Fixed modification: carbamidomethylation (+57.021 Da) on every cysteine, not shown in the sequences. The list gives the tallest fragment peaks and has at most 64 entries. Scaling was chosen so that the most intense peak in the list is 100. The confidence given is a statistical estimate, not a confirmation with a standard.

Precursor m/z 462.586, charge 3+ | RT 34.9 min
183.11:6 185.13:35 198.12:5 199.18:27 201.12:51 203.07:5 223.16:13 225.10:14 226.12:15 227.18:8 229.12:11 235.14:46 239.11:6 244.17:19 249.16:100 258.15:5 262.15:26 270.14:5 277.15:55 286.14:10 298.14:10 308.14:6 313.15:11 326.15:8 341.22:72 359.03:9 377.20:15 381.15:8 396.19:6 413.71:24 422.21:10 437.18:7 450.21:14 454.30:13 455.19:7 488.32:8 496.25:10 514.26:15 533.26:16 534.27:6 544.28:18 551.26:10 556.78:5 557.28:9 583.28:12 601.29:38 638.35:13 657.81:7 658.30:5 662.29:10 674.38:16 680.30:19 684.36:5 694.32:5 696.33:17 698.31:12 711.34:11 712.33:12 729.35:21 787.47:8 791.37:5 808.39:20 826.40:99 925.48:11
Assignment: ALLYVPQSHTEK
How sure: 0.99
Modified residues: none | Bonds covered: 7 of 11 | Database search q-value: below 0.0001 | Protein: Heat shock protein (LMXM_32_2390, E9B478) | Measured neutral mass: 1384.736 Da
Peak labels:
185.13	b2
258.15	y2-H2O
308.14	internal-SHT-H2O
313.15	internal-PQS
326.15	internal-SHT
377.20	y3
413.71	y7++
450.21	internal-PQSH
455.19	internal-SHTE
496.25	y4-H2O
514.26	y4
551.26	internal-PQSHT
583.28	y5-H2O
601.29	y5
680.30	internal-PQSHTE
711.34	y6-H2O
712.33	y6-NH3
729.35	y6
808.39	y7-H2O
826.40	y7
925.48	y8

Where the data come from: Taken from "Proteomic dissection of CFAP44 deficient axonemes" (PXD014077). The material is from Leishmania mexicana MHOM/GT/2001/U1103. Sample details: strain: MHOM/GT/2001/U1103 Cas9 T7; material: flagellar skeletons (axonemes) of promastigotes; genotype: parental (Cas9 T7); extract: detergent- and salt-insoluble flagellar skeleton fraction. Protein digestion was performed with trypsin. Instrument and fragmentation method: Q Exactive, HCD.